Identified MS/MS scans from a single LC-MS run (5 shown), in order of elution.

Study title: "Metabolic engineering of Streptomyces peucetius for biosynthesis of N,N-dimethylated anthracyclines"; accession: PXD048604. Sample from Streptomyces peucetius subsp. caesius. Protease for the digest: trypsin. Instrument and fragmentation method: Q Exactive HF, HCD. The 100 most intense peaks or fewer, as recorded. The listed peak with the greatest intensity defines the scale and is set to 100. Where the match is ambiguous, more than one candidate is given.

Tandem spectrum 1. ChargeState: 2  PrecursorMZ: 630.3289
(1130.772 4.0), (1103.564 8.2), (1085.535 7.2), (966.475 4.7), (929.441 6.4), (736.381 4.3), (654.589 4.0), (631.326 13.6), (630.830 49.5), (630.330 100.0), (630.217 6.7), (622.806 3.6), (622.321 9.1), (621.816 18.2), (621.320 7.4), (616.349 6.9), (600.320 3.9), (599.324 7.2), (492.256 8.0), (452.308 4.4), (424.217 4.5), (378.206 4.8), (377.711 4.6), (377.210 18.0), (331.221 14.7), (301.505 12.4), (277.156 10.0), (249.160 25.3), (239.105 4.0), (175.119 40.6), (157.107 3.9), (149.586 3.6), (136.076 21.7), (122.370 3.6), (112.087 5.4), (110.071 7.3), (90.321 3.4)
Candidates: {"YLTEHGVERR": 0.99}
Elemental formula: C54H86N18O17
Cleavages seen: 6 of 9
Fragment annotation:
y1: 175.119
y2: 331.221
y5: 616.349
y6++: 377.210
y8++: 492.256
b2: 277.156
b3: 378.206
b8: 929.441
b9: 1085.535
y5-NH3: 599.324
y6-NH3: 736.381
y8-NH3: 966.475
a2: 249.160
p-H2O++: 621.320
p-NH3++: 621.816
p++: 630.330
Imm-H: 110.071
Imm-R-NH3: 112.087
Imm-Y: 136.076
y6++ isotope: 377.711
p-NH3++ isotope: 622.321
p++ isotope: 630.830
p++ 2nd isotope: 631.326

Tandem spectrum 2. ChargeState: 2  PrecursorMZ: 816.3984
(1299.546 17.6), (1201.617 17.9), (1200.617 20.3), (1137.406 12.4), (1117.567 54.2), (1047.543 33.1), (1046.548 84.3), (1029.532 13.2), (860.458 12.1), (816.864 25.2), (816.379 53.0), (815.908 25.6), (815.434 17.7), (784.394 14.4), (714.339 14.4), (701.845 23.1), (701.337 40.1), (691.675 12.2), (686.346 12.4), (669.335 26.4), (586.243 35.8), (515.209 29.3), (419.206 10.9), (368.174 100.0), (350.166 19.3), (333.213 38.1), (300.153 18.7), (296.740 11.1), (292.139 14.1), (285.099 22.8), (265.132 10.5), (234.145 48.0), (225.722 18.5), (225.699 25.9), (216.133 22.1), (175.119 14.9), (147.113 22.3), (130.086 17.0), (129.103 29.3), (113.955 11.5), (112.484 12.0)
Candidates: {"MVHM(ox)APNTSSNIVSK": 0.99}
Elemental formula: C67H114N20O23S2
Cleavages seen: 7 of 14
Fragment annotation:
y1: 147.113
y2: 234.145
y3: 333.213
y10: 1046.548
y11: 1117.567
y13++: 701.337
b3: 368.174
b4: 515.209
b5: 586.243
y1-H2O: 129.103
y1-NH3: 130.086
y2-H2O: 216.133
y10-NH3: 1029.532
y12-CH4SO: 1200.617
b3-H2O: 350.166
p-CH4SO++: 784.394
internal HM(ox): 285.099
y13++ isotope: 701.845
y10 isotope: 1047.543
y12-CH4SO isotope: 1201.617

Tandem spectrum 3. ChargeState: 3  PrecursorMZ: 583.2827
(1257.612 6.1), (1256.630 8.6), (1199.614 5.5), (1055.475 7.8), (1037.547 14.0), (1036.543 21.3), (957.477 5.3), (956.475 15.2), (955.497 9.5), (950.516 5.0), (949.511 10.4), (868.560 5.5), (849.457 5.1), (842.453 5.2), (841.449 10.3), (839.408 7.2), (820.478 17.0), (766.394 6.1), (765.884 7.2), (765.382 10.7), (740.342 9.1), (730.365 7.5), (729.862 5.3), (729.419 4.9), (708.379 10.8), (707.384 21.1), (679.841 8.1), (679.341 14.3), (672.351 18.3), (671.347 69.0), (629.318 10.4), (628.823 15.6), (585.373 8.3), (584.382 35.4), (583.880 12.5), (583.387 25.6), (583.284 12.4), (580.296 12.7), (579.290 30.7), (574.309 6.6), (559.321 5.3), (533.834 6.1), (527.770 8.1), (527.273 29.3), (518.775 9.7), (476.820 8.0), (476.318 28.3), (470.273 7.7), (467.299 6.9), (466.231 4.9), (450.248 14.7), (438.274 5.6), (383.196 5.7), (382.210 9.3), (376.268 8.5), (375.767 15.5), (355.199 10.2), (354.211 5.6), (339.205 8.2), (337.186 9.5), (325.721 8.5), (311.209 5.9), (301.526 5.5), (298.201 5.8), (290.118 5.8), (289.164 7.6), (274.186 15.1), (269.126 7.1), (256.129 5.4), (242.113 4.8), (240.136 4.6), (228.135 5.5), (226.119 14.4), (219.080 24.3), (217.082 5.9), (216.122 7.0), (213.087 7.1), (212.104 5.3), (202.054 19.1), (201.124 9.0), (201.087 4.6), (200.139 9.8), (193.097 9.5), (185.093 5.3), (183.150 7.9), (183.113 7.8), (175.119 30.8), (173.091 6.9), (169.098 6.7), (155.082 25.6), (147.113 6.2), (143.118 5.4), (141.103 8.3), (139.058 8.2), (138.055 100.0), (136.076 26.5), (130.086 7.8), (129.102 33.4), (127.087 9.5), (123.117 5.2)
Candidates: {"AM(ox)ATTGYSELKEFQR": 0.99}
Elemental formula: C75H118N20O26S
Cleavages seen: 12 of 14
Fragment annotation:
y1: 175.119
y3: 450.248
y4: 579.290
y5: 707.384
y6: 820.478
y7: 949.511
y8: 1036.543
y8++: 518.775
y9: 1199.614
y10: 1256.630
y10++: 628.823
y11++: 679.341
y12++: 729.862
y13++: 765.382
b2: 219.080
b3: 290.118
b2-CH4SO: 155.082
b3-CH4SO: 226.119
p+++: 583.284
Imm-Y: 136.076
y4 isotope: 580.296
y11++ isotope: 679.841
y12++ isotope: 730.365
y13++ isotope: 765.884
y7 isotope: 950.516
y8 isotope: 1037.547

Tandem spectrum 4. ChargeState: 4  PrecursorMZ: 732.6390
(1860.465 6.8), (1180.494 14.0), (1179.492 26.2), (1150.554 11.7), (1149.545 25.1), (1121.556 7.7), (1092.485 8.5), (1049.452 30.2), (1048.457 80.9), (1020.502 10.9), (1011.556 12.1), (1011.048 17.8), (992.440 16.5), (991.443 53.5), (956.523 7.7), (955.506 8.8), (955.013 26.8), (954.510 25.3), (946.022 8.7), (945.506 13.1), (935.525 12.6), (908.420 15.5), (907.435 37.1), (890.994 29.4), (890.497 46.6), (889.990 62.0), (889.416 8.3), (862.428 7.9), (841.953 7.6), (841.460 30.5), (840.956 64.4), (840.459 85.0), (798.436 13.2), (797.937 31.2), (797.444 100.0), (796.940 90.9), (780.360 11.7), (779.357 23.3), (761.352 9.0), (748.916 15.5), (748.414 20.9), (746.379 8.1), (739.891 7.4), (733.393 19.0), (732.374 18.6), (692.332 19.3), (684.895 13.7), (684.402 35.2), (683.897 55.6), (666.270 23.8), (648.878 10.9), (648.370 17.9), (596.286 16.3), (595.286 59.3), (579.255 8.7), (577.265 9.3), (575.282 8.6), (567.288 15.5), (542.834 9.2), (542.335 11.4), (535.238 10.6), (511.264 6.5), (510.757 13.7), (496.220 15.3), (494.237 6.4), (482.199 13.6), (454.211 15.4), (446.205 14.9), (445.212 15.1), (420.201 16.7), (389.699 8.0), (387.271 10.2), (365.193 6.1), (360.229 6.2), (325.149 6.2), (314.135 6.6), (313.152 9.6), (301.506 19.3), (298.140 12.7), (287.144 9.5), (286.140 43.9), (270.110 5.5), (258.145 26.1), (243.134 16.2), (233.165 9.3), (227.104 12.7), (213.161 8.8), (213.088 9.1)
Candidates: {"TENHLPSQLEVSPEAPDRNLALELVR": 0.99}
Elemental formula: C126H207N37O43
Cleavages seen: 14 of 25
Fragment annotation:
y3: 387.271
y9++: 542.335
y11++: 648.370
y12++: 683.897
y13++: 748.414
y14++: 796.940
y15++: 840.459
y16++: 889.990
y17++: 954.510
y18++: 1011.048
b4: 482.199
b5: 595.286
b5++: 298.140
b6: 692.332
b7: 779.357
b8: 907.435
b8++: 454.211
b9: 1020.502
b9++: 510.757
b10: 1149.545
b10++: 575.282
y13-NH3++: 739.891
y17-H2O++: 945.506
b2-H2O: 213.088
b5-H2O: 577.265
b7-H2O: 761.352
b8-H2O: 889.416
b8-H2O++: 445.212
a5: 567.288
a10: 1121.556
internal LV: 213.161
internal PE: 227.104
internal LE: 243.134
internal PSQ: 313.152
internal SPE: 314.135
internal NHL: 365.193
internal ENHL: 494.237
y9++ isotope: 542.834
b5 isotope: 596.286
y12++ isotope: 684.402
y13++ isotope: 748.916
b7 isotope: 780.360
y14++ isotope: 797.444
y15++ isotope: 840.956
y15++ 2nd isotope: 841.460
y16++ isotope: 890.497
y16++ 2nd isotope: 890.994
y17++ isotope: 955.013
y18++ isotope: 1011.556
b10 isotope: 1150.554

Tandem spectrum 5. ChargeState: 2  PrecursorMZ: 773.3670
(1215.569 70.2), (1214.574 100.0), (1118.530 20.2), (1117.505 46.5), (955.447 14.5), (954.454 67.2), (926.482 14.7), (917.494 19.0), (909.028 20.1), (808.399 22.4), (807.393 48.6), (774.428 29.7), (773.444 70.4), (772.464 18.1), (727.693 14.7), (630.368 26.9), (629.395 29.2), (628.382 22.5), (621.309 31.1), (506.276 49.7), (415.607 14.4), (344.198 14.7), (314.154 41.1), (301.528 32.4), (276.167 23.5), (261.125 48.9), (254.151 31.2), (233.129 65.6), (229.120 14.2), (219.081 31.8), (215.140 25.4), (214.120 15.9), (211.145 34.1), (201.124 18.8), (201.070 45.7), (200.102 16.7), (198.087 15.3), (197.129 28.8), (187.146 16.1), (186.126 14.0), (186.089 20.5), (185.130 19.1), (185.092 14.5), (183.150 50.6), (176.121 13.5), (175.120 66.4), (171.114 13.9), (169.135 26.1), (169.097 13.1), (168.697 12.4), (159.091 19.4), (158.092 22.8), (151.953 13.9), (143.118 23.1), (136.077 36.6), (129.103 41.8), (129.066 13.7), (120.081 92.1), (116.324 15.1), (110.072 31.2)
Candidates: {"MSLPYFWDVMTR": 0.99}
Elemental formula: C72H104N16O18S2
Cleavages seen: 9 of 11
Fragment annotation:
y1: 175.120
y2: 276.167
y4: 506.276
y5: 621.309
y6: 807.393
y7: 954.454
y8: 1117.505
y9: 1214.574
b2: 219.081
y1-NH3: 158.092
b2-H2O: 201.070
b3-H2O: 314.154
internal LP-CO: 183.150
internal SL: 201.124
internal LP: 211.145
internal PY-CO: 233.129
internal PY: 261.125
Imm-F: 120.081
Imm-Y: 136.077
Imm-W: 159.091
y6 isotope: 808.399
y9 isotope: 1215.569